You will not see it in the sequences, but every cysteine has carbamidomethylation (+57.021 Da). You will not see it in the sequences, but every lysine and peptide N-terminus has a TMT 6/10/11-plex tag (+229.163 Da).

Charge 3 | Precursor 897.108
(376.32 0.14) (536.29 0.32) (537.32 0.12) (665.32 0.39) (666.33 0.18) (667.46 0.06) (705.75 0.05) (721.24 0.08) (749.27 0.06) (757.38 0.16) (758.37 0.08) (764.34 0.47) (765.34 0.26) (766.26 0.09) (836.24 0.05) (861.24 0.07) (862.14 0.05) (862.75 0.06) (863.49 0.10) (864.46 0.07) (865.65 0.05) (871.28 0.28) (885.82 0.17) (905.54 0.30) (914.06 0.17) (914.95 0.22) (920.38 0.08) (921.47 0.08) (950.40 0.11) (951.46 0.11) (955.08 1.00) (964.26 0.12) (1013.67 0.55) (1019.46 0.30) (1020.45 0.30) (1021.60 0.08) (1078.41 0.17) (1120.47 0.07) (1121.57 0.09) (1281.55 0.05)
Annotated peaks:
376.32 y1 +K
536.29 y2 +C
665.32 y3 +E
764.34 y4 +V
863.49 y5 +V
950.40 y6 +S
1078.41 y7 +Q
885.82 y13^2
757.38 b5
920.38 b6 +Y
1019.46 b7 +V
1120.47 b8 +T
749.27 b11^2 +CES
914.06 b14^2 +DQS
861.24 b13-H2O^2
537.32 y2 isotope
666.33 y3 isotope
758.37 b5 isotope
765.34 y4 isotope
864.46 y5 isotope
Matches:
  AVDEIYVTCESDQSVVECK [0.99]
Modified residues: only the fixed ones | Chemical formula: C108[13C]8H187N25[15N]2O41S2 | Calculated mass: 2688.3028 Da | Intensity explained: 49% | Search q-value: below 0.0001 | From protein: S phase cyclin A-associated protein in the ER (Scaper, F8VQ70) | Protein positions: 112-130 | Organism: Mus musculus | Neutral mass: 2688.302 Da | Order taken from the database: A1-I5, C9-S11

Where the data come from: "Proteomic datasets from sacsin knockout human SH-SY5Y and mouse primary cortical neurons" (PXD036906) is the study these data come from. Sampled organism(s): Mus musculus. The protease used was trypsin. Fragmentation by CID. The fragment scans are low resolution (about ±0.5 m/z).